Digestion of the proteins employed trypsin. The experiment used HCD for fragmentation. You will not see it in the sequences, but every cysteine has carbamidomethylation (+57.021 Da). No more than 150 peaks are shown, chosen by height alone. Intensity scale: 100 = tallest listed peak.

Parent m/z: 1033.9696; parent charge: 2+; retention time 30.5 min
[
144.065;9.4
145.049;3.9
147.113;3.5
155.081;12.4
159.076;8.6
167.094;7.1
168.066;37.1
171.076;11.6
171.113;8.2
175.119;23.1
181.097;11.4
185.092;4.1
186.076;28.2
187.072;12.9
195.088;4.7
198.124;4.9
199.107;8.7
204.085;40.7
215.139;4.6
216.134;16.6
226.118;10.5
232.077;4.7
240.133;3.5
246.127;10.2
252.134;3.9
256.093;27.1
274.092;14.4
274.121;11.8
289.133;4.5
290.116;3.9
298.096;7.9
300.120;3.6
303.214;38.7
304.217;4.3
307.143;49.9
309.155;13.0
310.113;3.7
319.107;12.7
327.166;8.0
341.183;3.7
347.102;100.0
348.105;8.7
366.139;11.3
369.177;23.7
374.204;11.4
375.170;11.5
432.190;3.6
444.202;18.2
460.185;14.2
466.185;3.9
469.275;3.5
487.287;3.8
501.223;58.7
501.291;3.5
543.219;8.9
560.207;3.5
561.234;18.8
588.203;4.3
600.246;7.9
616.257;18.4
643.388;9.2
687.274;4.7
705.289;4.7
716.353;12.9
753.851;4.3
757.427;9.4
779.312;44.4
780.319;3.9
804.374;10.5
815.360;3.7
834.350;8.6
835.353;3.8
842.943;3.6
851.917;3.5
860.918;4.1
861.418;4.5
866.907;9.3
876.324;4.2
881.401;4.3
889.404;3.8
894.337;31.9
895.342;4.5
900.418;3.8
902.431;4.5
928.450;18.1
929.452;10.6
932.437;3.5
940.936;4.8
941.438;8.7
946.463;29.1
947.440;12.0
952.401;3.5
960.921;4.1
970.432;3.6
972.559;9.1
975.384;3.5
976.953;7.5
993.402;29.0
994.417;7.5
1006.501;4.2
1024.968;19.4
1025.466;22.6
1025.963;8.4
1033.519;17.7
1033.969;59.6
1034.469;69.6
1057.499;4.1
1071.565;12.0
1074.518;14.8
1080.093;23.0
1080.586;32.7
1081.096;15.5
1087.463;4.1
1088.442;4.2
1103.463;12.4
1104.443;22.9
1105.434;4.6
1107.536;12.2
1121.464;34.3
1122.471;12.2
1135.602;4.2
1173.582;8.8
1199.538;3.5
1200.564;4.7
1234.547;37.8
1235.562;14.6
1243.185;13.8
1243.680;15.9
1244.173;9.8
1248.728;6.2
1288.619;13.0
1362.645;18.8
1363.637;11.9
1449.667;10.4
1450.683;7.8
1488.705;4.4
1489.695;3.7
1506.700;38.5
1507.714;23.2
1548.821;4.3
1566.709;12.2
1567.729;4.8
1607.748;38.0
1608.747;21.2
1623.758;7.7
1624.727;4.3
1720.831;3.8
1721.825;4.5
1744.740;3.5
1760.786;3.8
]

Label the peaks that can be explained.
* 347.102 = b3
* 1034.469 = prec^2+ 13C
* 1033.969 = prec^2+
* 501.223 = y4
* 307.143 = y2
* 779.312 = y6
* 1506.700 = y13
* 1607.748 = y14
* 1234.547 = y10
* 1121.464 = y9
* 894.337 = y7
* 946.463 = b9
* 993.402 = y8
* 1507.714 = y13 13C
* 1104.443 = y9-NH3
* 1025.466 = prec-H2O^2+ 13C
* 1608.747 = y14 13C
* 1024.968 = prec-H2O^2+
* 561.234 = b5
* 1362.645 = y11
* 616.257 = y5
* 444.202 = y3
* 928.450 = b9-H2O
* 216.134 = SK internal
* 1074.518 = b10
* 460.185 = b4
* 1288.619 = b12
* 187.072 = b2
* 319.107 = a3
* 1103.463 = y9-H2O
* 1566.709 = b14
* 1122.471 = y9 13C
* 1363.637 = y11 13C
* 274.121 = CL internal
* 375.170 = CLT internal
* 374.204 = TGSK internal
* 929.452 = b9-H2O 13C
* 804.374 = y14^2+
* 1449.667 = y12
* 246.127 = CL-CO internal
* 543.219 = b5-H2O
* 1173.582 = b11
* 941.438 = y16^2+ 13C
* 348.105 = b3 13C
* 159.076 = a2
* 1025.963 = prec-H2O^2+ 13C2
* 600.246 = b6-H2O
* 298.096 = HC internal
* 167.094 = GH-CO internal
* 198.124 = SK-H2O internal
* 940.936 = y16^2+
* 687.274 = b7-H2O
* 232.077 = AC internal
* 705.289 = b7
* 195.088 = GH internal
* 215.139 = LT internal
* 895.342 = y7 13C
* 1721.825 = y15 13C
* 289.133 = y2-H2O
* 861.418 = y15^2+ 13C
* 1488.705 = y13-H2O
* 753.851 = y13^2+
* 876.324 = y7-H2O
* 860.918 = y15^2+
* 960.921 = b17^2+
* 1057.499 = b10-NH3
* 780.319 = y6 13C
* 290.116 = y2-NH3
* 1760.786 = b16
* 1720.831 = y15
* 815.360 = b8-H2O
* 310.113 = DGH internal
* 432.190 = a4
* 851.917 = y15-H2O^2+
* 147.113 = y1
* 975.384 = y8-H2O
* 952.401 = b17-NH3^2+

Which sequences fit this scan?
#1 DACLTGSKIQVDYDGHCK | 99%

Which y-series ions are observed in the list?
y1, y2, y3, y4, y5, y6, y7, y8, y9, y10, y11, y12, y13, y14, y15 and y16.

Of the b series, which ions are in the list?
b2, b3, b4, b5, b7, b9, b10, b11, b12, b14, b16 and b17.

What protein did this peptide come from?
Follistatin-related protein 1 (FSTL1, Q12841), residues 82 to 99.